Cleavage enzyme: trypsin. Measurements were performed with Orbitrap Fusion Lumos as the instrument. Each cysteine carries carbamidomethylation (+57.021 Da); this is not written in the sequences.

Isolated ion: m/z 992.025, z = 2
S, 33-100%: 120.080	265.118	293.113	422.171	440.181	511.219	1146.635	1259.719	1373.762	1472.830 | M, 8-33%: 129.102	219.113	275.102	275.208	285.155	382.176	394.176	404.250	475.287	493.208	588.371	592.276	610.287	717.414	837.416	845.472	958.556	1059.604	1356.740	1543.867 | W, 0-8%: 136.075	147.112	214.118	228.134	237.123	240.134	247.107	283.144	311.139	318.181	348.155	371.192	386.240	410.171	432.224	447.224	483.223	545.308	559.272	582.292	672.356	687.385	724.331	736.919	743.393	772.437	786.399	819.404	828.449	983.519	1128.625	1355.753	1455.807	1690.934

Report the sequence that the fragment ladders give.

The uncharged mass of the precursor at m/z 992.025 (2+) is 1982.035 Da.

The y-ion series, read from the C-terminus, with a start of 19.018 (water plus a proton):
y1 147.112: +128.094 = K
y2 275.208: +128.096 = K
y3 404.250: +129.042 = E
y4 475.287: +71.037 = A
y5 588.371: +113.084 = L/I
y6 717.414: +129.043 = E
y7 845.472: +128.058 = Q
y8 958.556: +113.084 = L/I
y9 1059.604: +101.048 = T
y10 1146.635: +87.031 = S
y11 1259.719: +113.084 = L/I
y12 1373.762: +114.043 = N
y13 1472.830: +99.068 = V
y14 1543.867: +71.037 = A
y15 1690.934: +147.067 = F
Mass difference, last y ion to MH+: 292.11 = a gap that could be E + Y

Starting from a proton (1.007), the b series reads from the N-terminus:
b2 293.113: +292.106 = a gap that could be E + Y
b3 440.181: +147.068 = F
b4 511.219: +71.038 = A
b5 610.287: +99.068 = V
b6 724.331: +114.044 = N
b7 837.416: +113.085 = L/I

From these steps alone: {292.106}FAVNLSTLQELAEKK. L is written for L/I.

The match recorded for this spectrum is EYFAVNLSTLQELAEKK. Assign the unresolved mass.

292.106: EY, 292.106 by calculation
The whole peptide comes to 1982.036 Da, against 1982.035 measured.

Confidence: high, 99%
Assignments:
* 120.080 = F immonium
* 129.102 = y1-H2O
* 136.075 = Y immonium
* 147.112 = y1
* 214.118 = VN internal
* 219.113 = FA internal
* 228.134 = NL internal
* 265.118 = a2
* 275.102 = b2-H2O
* 275.208 = y2
* 283.144 = YF-CO internal
* 285.155 = AVN internal
* 293.113 = b2
* 311.139 = YF internal
* 318.181 = FAV internal
* 371.192 = LQE internal
* 382.176 = YFA internal
* 386.240 = y3-H2O
* 404.250 = y3
* 422.171 = b3-H2O
* 432.224 = FAVN internal
* 440.181 = b3
* 475.287 = y4
* 483.223 = a4
* 493.208 = b4-H2O
* 511.219 = b4
* 582.292 = a5
* 588.371 = y5
* 592.276 = b5-H2O
* 610.287 = b5
* 687.385 = y12++
* 717.414 = y6
* 724.331 = b6
* 736.919 = y13++
* 772.437 = y14++
* 819.404 = b7-H2O
* 828.449 = y7-NH3
* 837.416 = b7
* 845.472 = y7
* 958.556 = y8
* 983.519 = prec-NH3++
* 1059.604 = y9
* 1128.625 = y10-H2O
* 1146.635 = y10
* 1259.719 = y11
* 1355.753 = y12-H2O
* 1356.740 = y12-NH3
* 1373.762 = y12
* 1455.807 = y13-NH3
* 1472.830 = y13
* 1543.867 = y14
* 1690.934 = y15